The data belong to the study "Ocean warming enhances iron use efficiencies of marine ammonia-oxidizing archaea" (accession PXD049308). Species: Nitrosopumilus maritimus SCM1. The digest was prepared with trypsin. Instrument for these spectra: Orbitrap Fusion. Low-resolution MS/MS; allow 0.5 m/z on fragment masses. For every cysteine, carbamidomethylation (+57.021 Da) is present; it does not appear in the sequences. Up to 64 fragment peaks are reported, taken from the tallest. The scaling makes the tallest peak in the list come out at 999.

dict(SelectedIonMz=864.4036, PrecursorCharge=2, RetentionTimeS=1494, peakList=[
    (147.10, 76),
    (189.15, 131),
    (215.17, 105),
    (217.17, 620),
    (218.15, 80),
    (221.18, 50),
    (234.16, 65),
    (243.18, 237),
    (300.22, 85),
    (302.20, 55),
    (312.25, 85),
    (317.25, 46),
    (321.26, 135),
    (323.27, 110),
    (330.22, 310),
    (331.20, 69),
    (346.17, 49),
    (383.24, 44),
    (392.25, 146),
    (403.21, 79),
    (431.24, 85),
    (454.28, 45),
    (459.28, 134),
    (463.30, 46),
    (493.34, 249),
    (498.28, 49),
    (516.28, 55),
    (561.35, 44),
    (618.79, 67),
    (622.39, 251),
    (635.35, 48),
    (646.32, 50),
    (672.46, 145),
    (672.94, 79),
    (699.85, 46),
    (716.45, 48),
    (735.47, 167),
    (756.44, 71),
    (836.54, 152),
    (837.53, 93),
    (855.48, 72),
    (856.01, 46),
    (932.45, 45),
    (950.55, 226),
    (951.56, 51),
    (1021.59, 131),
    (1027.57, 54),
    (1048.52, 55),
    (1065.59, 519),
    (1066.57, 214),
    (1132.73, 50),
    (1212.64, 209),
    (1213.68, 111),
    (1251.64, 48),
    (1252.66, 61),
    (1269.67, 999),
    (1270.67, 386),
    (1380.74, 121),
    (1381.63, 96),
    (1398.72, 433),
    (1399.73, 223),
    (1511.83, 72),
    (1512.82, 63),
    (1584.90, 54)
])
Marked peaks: 147.10 is y1 +K | 234.16 is y2 +S | 321.26 is y3 +S | 392.25 is y4 +A | 493.34 is y5 +T | 622.39 is y6 +E | 735.47 is y7 +L | 836.54 is y8 +T | 950.55 is y9 +N | 1065.59 is y10 +D | 1212.64 is y11 +F | 1269.67 is y12 +G | 1398.72 is y13 +E | 699.85 is y13++ | 1511.83 is y14 +I | 756.44 is y14++ | 217.17 is b2 +SE | 330.22 is b3 +I | 459.28 is b4 +E | 516.28 is b5 +G | 932.45 is y9-H2O | 1048.52 is y10-NH3 | 1251.64 is y12-H2O | 1252.66 is y12-NH3 | 1380.74 is y13-H2O | 312.25 is b3-H2O | 498.28 is b5-H2O | 646.32 is b6-NH3 | 189.15 is a2 | 302.20 is a3 | 431.24 is a4 | 855.48 is p-H2O++ | 837.53 is y8 M+1 | 951.56 is y9 M+1 | 1066.57 is y10 M+1 | 1213.68 is y11 M+1 | 1270.67 is y12 M+1 | 1381.63 is y13-H2O M+1 | 1399.73 is y13 M+1 | 1512.82 is y14 M+1
Proposed peptides:
1) SEIEGFDNTLETASSK	very high
Formula: C72H114N18O31
Mass error: +1.7 ppm
Backbone bonds with an ion: 14 of 15
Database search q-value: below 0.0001
Protein match: Uncharacterized protein (Nmar_1546, A9A4Y8)
Residues: 271-286
Species: Nitrosopumilus maritimus
Observed mass: 1726.793 Da
Residues the ladder does not order: S1-E2